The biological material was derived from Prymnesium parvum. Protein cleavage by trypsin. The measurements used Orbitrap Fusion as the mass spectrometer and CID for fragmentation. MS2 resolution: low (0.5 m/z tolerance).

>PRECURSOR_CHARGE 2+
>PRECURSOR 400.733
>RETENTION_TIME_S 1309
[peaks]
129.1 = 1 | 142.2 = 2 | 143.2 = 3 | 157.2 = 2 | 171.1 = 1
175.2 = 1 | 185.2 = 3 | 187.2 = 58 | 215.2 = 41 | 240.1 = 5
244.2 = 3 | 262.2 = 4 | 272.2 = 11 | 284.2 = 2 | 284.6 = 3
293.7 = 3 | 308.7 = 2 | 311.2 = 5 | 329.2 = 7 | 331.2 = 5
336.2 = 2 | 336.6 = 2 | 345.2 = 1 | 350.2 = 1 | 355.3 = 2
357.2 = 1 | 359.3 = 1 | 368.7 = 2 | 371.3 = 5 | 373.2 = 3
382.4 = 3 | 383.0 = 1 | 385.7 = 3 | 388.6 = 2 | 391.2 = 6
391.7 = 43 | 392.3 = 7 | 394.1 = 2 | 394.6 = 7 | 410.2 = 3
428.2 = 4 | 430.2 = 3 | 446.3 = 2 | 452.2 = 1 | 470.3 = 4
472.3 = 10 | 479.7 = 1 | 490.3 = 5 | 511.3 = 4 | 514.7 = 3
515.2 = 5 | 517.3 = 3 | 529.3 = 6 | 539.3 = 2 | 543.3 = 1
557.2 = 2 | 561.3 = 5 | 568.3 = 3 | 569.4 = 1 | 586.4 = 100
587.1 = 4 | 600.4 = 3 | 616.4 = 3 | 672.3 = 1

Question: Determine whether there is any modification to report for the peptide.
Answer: None to report.

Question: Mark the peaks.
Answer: 272.2 [y2] | 371.3 [y3] | 472.3 [y4] | 586.4 [y5] | 215.2 [b2] | 329.2 [b3] | 430.2 [b4] | 529.3 [b5] | 568.3 [y5-H2O] | 311.2 [b3-H2O] | 511.3 [b5-H2O] | 187.2 [a2] | 391.7 [precursor-H2O^2]

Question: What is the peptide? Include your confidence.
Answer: TINTVPR
Certainty: 99%